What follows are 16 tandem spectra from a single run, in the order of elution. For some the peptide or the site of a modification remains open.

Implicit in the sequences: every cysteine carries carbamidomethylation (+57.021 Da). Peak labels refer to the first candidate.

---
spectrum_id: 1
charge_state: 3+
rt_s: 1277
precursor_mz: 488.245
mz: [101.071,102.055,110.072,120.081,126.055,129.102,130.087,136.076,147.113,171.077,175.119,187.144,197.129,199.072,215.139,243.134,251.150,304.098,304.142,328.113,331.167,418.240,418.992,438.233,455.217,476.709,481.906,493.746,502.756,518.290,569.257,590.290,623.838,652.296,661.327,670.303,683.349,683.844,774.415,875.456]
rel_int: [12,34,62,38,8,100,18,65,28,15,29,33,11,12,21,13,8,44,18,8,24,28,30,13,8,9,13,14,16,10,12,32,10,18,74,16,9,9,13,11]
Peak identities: 175.119 is y1 | 418.240 is y3 | 590.290 is y5 | 661.327 is y6 | 331.167 is y6²⁺ | 774.415 is y7 | 875.456 is y8 | 438.233 is y8²⁺ | 502.756 is y9²⁺ | 493.746 is y9-H2O²⁺ | 199.072 is b2-NH3 | 328.113 is b3-NH3 | 569.257 is b5-H2O | 670.303 is b6-H2O | 101.071 is a1 | 481.906 is parent-H2O³⁺ | 102.055 is immonium E
Ranking:
  QSELETIAGDKDR at M+1 [very strong, 99%]
Elemental formula: C59H100N18O25 | Source protein: VWFA domain-containing protein (PMEA_00009234, A0AAU9WQ06)

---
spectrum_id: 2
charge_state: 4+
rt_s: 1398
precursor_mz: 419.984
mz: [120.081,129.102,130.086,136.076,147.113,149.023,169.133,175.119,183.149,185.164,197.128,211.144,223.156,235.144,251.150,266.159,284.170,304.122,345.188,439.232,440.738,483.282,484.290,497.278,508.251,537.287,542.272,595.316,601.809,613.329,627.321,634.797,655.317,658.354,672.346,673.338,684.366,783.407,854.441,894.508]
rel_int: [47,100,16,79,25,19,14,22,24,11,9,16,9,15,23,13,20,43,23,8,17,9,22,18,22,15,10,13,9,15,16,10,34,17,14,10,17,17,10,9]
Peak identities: 147.113 is y1 | 284.170 is y2 | 484.290 is y4 | 613.329 is y5 | 684.366 is y6 | 894.508 is y8 | 345.188 is b3 | 508.251 is b4 | 655.317 is b5 | 783.407 is b6 | 440.738 is b7²⁺ | 497.278 is b8²⁺ | 129.102 is y1-H2O | 130.086 is y1-NH3 | 266.159 is y2-H2O | 595.316 is y5-H2O | 658.354 is y11-NH3²⁺ | 627.321 is a5 | 183.149 is internal PL-CO | 211.144 is internal PL | 223.156 is internal LH-CO | 251.150 is internal LH | 439.232 is internal YFK | 120.081 is immonium F | 136.076 is immonium Y
Ranking:
  RTSYFKPLAESLHK [very strong, 99%]
Elemental formula: C77H121N21O21

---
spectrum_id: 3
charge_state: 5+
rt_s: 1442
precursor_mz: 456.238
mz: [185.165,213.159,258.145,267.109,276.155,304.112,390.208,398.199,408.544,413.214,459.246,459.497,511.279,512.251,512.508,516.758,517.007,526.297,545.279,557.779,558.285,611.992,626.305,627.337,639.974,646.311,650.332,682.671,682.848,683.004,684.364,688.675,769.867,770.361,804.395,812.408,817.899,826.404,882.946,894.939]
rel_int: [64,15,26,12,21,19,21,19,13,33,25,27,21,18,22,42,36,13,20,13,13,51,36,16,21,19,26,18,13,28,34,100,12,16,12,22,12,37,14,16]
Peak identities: 276.155 is y2 | 413.214 is y3 | 526.297 is y4 | 684.364 is y6 | 611.992 is y15³⁺ | 650.332 is y16³⁺ | 688.675 is y17³⁺ | 213.159 is b2 | 258.145 is y2-H2O | 398.199 is y7-H2O²⁺ | 185.165 is a2 | 267.109 is internal EH
Ranking:
  VIDDLRN[+0.9840]TIREHEGTIHEK at M+1 [moderate, 80%]
  VIDDLRNTIREHEGTIHEK at M+2 [very weak, 10%]
Source protein: Uncharacterized protein (pdam_00001018, A0A3M6T619)

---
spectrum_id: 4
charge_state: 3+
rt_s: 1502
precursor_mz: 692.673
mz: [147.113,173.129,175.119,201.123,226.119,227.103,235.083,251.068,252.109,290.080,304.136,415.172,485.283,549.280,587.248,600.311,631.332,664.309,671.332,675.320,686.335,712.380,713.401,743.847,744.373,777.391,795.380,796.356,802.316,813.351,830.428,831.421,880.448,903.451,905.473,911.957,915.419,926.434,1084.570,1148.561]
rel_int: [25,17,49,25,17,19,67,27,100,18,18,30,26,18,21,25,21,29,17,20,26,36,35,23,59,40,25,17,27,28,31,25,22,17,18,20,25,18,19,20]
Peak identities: 175.119 is y1 | 549.280 is y4 | 664.309 is y5 | 777.391 is y6 | 1148.561 is y9 | 631.332 is y10²⁺ | 744.373 is y12²⁺ | 830.428 is y14²⁺ | 911.957 is y15²⁺ | 252.109 is b2 | 415.172 is b3 | 813.351 is b7 | 926.434 is b8 | 485.283 is y4-CH4SO | 600.311 is y5-CH4SO | 1084.570 is y9-CH4SO | 712.380 is y12-CH4SO²⁺ | 235.083 is b2-NH3 | 686.335 is parent-NH3³⁺ | 227.103 is internal PE
Ranking:
  NHYATPEINEKLDM[+15.9949]LNR at M+2 [very strong, 99%]
Elemental formula: C88H140N26O30S

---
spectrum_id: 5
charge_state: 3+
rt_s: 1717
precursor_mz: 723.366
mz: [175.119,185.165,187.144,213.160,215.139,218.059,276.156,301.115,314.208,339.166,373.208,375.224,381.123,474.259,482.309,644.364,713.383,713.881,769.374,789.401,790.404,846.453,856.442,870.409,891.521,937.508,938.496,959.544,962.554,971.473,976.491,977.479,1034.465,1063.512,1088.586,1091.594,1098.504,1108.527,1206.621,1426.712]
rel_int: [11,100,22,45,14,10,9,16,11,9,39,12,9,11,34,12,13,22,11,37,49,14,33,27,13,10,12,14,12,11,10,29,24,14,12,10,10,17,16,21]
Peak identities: 276.156 is y2 | 373.208 is y3 | 474.259 is y4 | 644.364 is y6 | 856.442 is y8 | 971.473 is y9 | 1108.527 is y10 | 769.374 is y15²⁺ | 870.409 is y17²⁺ | 977.479 is y19²⁺ | 213.160 is b2 | 314.208 is b3 | 185.165 is a2 | 187.144 is internal IT-CO | 215.139 is internal IT
Ranking:
  VITLSDSAGTIHDPDGITPEK at M+2 [very strong, 99%]
Elemental formula: C93H152N24O35

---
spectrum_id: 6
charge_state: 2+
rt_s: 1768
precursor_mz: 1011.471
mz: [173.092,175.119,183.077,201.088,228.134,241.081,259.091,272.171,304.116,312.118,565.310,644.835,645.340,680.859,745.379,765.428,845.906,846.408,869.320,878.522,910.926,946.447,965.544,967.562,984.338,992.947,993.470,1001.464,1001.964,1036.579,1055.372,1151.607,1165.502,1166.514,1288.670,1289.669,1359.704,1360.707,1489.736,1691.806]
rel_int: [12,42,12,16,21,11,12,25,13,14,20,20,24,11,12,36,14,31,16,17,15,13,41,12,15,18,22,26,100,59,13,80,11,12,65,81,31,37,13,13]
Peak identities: 175.119 is y1 | 565.310 is y4 | 765.428 is y6 | 878.522 is y7 | 965.544 is y8 | 1036.579 is y9 | 1151.607 is y10 | 1288.670 is y11 | 644.835 is y11²⁺ | 1359.704 is y12 | 845.906 is y15²⁺ | 201.088 is b2 | 869.320 is b8 | 183.077 is b2-H2O | 312.118 is b3-H2O | 173.092 is a2 | 1001.464 is parent-H2O²⁺ | 1001.964 is parent-NH3²⁺ | 228.134 is internal LN | 645.340 is y11²⁺ M+1 | 846.408 is y15²⁺ M+1 | 1289.669 is y11 M+1 | 1360.707 is y12 M+1
Ranking:
  EAESDEAHDASLSLNLYR at M+2 [very strong, 99%]
Elemental formula: C84H130N24O34

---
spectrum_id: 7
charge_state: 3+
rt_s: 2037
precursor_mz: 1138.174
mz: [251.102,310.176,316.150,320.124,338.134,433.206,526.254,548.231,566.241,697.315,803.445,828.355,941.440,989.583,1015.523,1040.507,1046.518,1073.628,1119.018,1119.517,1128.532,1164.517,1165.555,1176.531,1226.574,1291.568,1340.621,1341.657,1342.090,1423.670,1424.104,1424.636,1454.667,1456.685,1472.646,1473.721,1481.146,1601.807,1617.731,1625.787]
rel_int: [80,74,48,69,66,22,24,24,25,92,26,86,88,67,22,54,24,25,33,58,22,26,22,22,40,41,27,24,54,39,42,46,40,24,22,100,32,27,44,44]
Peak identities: 310.176 is y2 | 526.254 is y4 | 697.315 is y6 | 828.355 is y7 | 941.440 is y8 | 1040.507 is y9 | 1226.574 is y11 | 1340.621 is y12 | 1454.667 is y13 | 1617.731 is y14 | 1119.018 is y20²⁺ | 1176.531 is y21²⁺ | 1291.568 is y23²⁺ | 1342.090 is y24²⁺ | 1481.146 is y26²⁺ | 251.102 is b2 | 338.134 is b3 | 566.241 is b5 | 1472.646 is y26-NH3²⁺ | 320.124 is b3-H2O | 433.206 is b4-H2O | 548.231 is b5-H2O | 316.150 is internal SLD | 1119.517 is y20²⁺ M+1
Ranking:
  SYSLDYTTEDGGEFTKYNNGEVLMGNTDYK at M+1 [very strong, 99%]
Elemental formula: C148H215N35O56S | Source protein: F5/8 type C domain-containing protein (PMEA_00001637, A0AAU9WC68)

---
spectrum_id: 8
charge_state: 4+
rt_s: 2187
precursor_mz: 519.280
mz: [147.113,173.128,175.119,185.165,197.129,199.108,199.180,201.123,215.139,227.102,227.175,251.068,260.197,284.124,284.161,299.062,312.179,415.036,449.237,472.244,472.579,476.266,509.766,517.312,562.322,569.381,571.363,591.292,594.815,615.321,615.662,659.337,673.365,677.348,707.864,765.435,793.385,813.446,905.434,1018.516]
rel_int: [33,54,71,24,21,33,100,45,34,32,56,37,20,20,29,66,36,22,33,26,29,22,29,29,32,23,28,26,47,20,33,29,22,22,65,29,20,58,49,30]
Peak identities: 175.119 is y1 | 312.179 is y2 | 449.237 is y3 | 562.322 is y4 | 677.348 is y5 | 905.434 is y7 | 1018.516 is y8 | 509.766 is y8²⁺ | 594.815 is y10²⁺ | 659.337 is y11²⁺ | 707.864 is y12²⁺ | 472.244 is y12³⁺ | 227.175 is b2 | 199.180 is a2 | 173.128 is internal LS-CO | 199.108 is internal PE-CO | 201.123 is internal LS | 227.102 is internal PE | 284.124 is internal PEG | 472.579 is y12³⁺ M+1
Ranking:
  LLLSTMPEGLINNDLHHR at M+1 [very strong, 99%]
Elemental formula: C90H149N27O27S

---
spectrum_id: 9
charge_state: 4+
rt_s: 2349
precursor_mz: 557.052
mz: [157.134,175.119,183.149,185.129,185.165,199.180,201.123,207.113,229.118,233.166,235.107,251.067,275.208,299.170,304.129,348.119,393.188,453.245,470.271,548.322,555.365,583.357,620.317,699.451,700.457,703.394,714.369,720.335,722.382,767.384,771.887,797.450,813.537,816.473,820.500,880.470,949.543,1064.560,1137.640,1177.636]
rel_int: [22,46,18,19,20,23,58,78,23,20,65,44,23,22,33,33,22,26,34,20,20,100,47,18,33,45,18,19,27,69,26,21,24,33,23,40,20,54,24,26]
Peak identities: 275.208 is y2 | 820.500 is y7 | 949.543 is y8 | 1064.560 is y9 | 1177.636 is y10 | 714.369 is y12²⁺ | 771.887 is y13²⁺ | 470.271 is b5 | 583.357 is b6 | 797.450 is b8 | 453.245 is b5-NH3
Ranking:
  KLGGNLVDSYLDEGFLLDKK at M+1 [strong, 90%]
Elemental formula: C101H162N24O32

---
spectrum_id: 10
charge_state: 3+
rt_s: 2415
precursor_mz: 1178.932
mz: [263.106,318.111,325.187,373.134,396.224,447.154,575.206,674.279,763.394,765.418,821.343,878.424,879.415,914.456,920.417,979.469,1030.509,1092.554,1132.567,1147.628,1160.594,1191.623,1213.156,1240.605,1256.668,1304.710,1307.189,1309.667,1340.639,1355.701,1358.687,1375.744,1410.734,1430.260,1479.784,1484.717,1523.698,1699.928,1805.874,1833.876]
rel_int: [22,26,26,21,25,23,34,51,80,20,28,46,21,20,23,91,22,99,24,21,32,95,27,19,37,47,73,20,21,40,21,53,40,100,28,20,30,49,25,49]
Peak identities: 763.394 is y7 | 878.424 is y8 | 979.469 is y9 | 1092.554 is y10 | 1191.623 is y11 | 1304.710 is y12 | 1375.744 is y13 | 1699.928 is y16 | 1213.156 is y23²⁺ | 1256.668 is y24²⁺ | 1307.189 is y25²⁺ | 1430.260 is y27²⁺ | 1479.784 is y28²⁺ | 318.111 is b3 | 447.154 is b4 | 575.206 is b5 | 674.279 is b6 | 821.343 is b7 | 920.417 is b8 | 1523.698 is b14 | 1833.876 is b17 | 1805.874 is a17 | 325.187 is internal VPQ | 373.134 is internal DEQ | 396.224 is internal PQVA
Ranking:
  MADEQVFVTSAGMRPNVPQVAIVITDGQQTTTK at M+2 [very strong, 99%]
Elemental formula: C151H250N42O51S2

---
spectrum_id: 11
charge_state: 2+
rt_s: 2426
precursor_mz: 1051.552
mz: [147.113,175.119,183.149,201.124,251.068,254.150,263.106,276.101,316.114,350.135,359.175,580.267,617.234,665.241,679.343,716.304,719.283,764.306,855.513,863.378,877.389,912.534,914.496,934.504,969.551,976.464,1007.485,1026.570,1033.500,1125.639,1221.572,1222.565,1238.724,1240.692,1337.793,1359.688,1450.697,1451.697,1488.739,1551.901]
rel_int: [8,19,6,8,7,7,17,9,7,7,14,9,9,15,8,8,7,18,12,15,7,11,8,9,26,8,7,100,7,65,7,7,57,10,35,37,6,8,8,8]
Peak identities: 175.119 is y1 | 855.513 is y9 | 912.534 is y10 | 969.551 is y11 | 1026.570 is y12 | 1125.639 is y13 | 1238.724 is y14 | 1337.793 is y15 | 1551.901 is y17 | 350.135 is b3 | 665.241 is b6 | 764.306 is b7 | 863.378 is b8 | 976.464 is b9 | 201.124 is internal LS | 316.114 is internal DEA
Ranking:
  FSDEADVVIVGGGPAGLSAAIR at M+1 [very strong, 99%]
Elemental formula: C92H149N25O31

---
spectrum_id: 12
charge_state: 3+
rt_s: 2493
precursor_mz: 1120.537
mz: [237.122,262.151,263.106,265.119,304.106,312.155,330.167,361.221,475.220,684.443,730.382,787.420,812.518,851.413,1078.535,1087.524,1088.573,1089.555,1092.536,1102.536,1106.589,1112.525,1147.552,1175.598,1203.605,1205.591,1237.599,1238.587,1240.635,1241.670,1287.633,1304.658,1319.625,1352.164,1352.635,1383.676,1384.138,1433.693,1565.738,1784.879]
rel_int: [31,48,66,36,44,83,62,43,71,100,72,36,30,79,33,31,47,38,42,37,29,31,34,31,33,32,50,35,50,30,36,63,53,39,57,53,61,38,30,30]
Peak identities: 262.151 is y2 | 361.221 is y3 | 684.443 is y6 | 1088.573 is y9 | 1203.605 is y10 | 1304.658 is y11 | 1319.625 is y21²⁺ | 1384.138 is y22²⁺ | 1433.693 is y23²⁺ | 1565.738 is y25²⁺ | 330.167 is b3 | 1287.633 is y11-NH3 | 1147.552 is y19-H2O²⁺ | 312.155 is b3-H2O | 475.220 is b4-H2O | 237.122 is internal TY-CO | 265.119 is internal TY
Ranking:
  DITYVEYYQ[+0.9840]ETYDKEITDM[+15.9949]EQPLLVSR at M+1 [weak, 55%]
  DITYVEYYQETYDKEITDM[+15.9949]EQPLLVSR at M+2 [very weak, 35%]

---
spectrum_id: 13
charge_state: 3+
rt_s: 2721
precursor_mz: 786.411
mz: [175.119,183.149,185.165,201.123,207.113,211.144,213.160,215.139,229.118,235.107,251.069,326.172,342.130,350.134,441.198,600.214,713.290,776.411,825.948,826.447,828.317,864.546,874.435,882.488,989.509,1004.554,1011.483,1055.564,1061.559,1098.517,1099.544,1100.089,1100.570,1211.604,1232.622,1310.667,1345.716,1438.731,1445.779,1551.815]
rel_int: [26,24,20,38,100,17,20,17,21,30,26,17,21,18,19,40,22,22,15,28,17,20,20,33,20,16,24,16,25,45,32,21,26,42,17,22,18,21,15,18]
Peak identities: 175.119 is y1 | 874.435 is y7 | 1011.483 is y8 | 1098.517 is y9 | 1211.604 is y10 | 1310.667 is y11 | 1438.731 is y12 | 1551.815 is y13 | 776.411 is y13²⁺ | 825.948 is y14²⁺ | 882.488 is y15²⁺ | 1061.559 is y19²⁺ | 235.107 is b2 | 350.134 is b3 | 207.113 is a2 | 185.165 is internal VL-CO | 201.123 is internal LS | 213.160 is internal VL | 229.118 is internal EV | 826.447 is y14²⁺ M+1
Ranking:
  SFDSGVLVIQVLSHNDEEVIR at M+1 [very strong, 99%]
Elemental formula: C103H166N28O35

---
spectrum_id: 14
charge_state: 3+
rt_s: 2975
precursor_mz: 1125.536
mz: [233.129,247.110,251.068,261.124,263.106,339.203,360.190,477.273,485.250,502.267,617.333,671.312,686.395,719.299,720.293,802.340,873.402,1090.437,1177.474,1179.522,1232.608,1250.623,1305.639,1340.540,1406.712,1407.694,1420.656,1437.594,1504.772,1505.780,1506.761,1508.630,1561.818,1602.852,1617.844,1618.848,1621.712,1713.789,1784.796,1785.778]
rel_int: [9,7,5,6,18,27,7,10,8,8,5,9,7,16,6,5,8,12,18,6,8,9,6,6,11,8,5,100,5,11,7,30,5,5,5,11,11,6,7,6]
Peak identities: 485.250 is y3 | 671.312 is y5 | 873.402 is y7 | 1090.437 is y9 | 1177.474 is y10 | 1340.540 is y11 | 1437.594 is y12 | 719.299 is y12²⁺ | 1508.630 is y13 | 1621.712 is y14 | 1784.796 is y15 | 477.273 is b4 | 1250.623 is b13 | 247.110 is b2-H2O | 360.190 is b3-H2O | 1232.608 is b13-H2O | 233.129 is internal PY-CO | 261.124 is internal PY | 339.203 is internal PLQ | 502.267 is internal PLQY
Ranking:
  YTIVVSATASDAAPLQYLAPYSGCAMGEYFR at M+2 [strong, 85%]
Elemental formula: C152H226N36O47S2 | Source protein: ATP synthase subunit alpha (PMEA_00011103, A0AAU9VMV7)

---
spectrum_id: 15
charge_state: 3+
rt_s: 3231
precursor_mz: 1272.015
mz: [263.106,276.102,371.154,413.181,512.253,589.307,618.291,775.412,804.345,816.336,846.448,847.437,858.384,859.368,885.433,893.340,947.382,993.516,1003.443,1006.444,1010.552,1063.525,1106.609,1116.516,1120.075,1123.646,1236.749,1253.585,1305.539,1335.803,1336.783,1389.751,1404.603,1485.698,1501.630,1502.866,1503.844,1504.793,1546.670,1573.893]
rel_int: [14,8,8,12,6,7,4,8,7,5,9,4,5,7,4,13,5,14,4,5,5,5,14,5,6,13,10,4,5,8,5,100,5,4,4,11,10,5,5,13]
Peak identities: 589.307 is y6 | 775.412 is y8 | 846.448 is y9 | 993.516 is y10 | 1106.609 is y11 | 1389.751 is y14 | 1573.893 is y16 | 1010.552 is b10 | 1123.646 is b11 | 1236.749 is b12 | 1335.803 is b13 | 1063.525 is b20²⁺ | 1120.075 is b21²⁺
Ranking:
  KILELGGNNAIIVM[+15.9949]DDADLNLAIPSVLFASVGTAGQR at M+2 [strong, 85%]
Elemental formula: C167H279N45O54S

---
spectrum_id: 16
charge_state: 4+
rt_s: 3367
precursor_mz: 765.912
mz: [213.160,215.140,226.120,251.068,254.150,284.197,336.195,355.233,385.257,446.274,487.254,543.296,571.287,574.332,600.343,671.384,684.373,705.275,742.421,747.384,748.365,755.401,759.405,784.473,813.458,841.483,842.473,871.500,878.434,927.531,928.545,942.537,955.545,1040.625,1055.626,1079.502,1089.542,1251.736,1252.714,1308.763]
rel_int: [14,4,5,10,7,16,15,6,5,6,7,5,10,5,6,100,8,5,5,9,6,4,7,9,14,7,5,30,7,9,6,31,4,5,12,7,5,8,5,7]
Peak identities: 446.274 is y4 | 574.332 is y5 | 671.384 is y6 | 336.195 is y6²⁺ | 784.473 is y7 | 871.500 is y8 | 942.537 is y9 | 1055.626 is y10 | 1251.736 is y12 | 1308.763 is y13 | 813.458 is y16²⁺ | 213.160 is b2 | 284.197 is b3 | 355.233 is b4 | 841.483 is b8 | 226.120 is internal PQ | 254.150 is internal GPV | 487.254 is internal PLFE | 571.287 is internal PGYGPV | 600.343 is internal PLFEL
Ranking:
  LVAAPLFELYDNSPGYGPVIASLPQALSR at M+2 [strong, 85%]
  LVAAPLFELYDN[+0.9840]SPGYGPVIASLPQALSR at M+1 [very weak, 10%]
Elemental formula: C142H220N34O41

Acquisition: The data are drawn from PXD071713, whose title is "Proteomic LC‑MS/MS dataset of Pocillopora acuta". The sample was obtained from Pocillopora acuta. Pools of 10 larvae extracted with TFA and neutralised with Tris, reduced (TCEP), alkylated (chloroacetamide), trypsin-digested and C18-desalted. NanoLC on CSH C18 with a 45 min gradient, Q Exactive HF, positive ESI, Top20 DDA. The proteins were cleaved with trypsin. Fragmentation was carried out by HCD, with Q Exactive HF as the instrument.